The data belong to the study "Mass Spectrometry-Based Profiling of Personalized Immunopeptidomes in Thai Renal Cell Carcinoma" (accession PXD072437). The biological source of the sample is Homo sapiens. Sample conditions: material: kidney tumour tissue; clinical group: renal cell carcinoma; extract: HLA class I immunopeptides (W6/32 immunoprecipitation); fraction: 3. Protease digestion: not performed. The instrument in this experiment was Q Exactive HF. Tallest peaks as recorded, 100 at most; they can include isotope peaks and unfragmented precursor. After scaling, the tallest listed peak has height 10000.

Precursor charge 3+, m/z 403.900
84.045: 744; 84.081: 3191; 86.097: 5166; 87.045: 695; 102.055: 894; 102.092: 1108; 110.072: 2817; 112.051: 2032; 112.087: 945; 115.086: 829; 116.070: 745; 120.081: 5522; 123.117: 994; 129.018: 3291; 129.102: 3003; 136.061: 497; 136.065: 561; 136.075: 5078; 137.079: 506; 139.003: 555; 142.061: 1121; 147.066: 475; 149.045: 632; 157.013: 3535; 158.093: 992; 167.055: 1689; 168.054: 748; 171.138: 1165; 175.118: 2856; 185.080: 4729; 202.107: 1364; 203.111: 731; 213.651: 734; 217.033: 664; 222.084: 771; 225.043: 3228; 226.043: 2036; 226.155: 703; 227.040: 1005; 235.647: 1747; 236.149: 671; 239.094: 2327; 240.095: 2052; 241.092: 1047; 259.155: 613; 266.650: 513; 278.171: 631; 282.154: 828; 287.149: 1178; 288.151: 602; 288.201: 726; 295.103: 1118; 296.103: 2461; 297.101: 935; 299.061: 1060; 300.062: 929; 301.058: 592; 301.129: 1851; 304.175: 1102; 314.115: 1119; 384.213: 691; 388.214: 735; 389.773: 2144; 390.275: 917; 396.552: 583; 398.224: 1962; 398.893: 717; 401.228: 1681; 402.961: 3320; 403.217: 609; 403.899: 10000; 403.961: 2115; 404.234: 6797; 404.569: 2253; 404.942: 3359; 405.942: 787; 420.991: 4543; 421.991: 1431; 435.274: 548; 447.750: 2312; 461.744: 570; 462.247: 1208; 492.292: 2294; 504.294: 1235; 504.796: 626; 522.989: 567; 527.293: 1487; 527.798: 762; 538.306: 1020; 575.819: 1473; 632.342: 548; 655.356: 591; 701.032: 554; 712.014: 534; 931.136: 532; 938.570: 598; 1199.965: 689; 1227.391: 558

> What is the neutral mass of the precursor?
Computed: 1208.678 Da. Method: (m/z − 1.00728) × 3.

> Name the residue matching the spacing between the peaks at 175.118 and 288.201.
gap=113.083; residue=leucine or isoleucine (L/I); residue mass=113.084

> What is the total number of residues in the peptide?
Peptide length = 9 residues.

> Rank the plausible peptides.
1. RLREYGFLR | 0.99

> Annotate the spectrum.
- 403.899: prec+++
- 404.234: prec+++ isotope
- 120.081: imm F
- 86.097: imm L/I
- 136.075: imm Y
- 175.118: y1
- 492.292: y4
- 404.569: prec+++ 2nd isotope
- 398.224: prec-NH3+++
- 527.293: y8++
- 538.306: b4-NH3
- 158.093: y1-NH3
- 112.087: imm R-NH3
- 102.055: imm E
- 527.798: y8++ isotope
- 84.045: imm E-H2O
- 388.214: b6++
- 213.651: b3++
- 288.201: y2
- 278.171: b4++
- 655.356: y5
- 461.744: b7++
- 435.274: y3
- 137.079: imm Y isotope

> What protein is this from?
Zinc finger and SCAN domain-containing protein 29 (ZSCAN29, Q8IWY8), residues 285 to 293.

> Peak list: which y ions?
y1, y2, y3, y4, y5 and y8.

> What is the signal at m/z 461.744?
Ion: b7++. m/z: 461.744. Corresponds to the first 7 residues (RLREYGF), charge 2+.

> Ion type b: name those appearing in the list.
b3, b4, b6 and b7.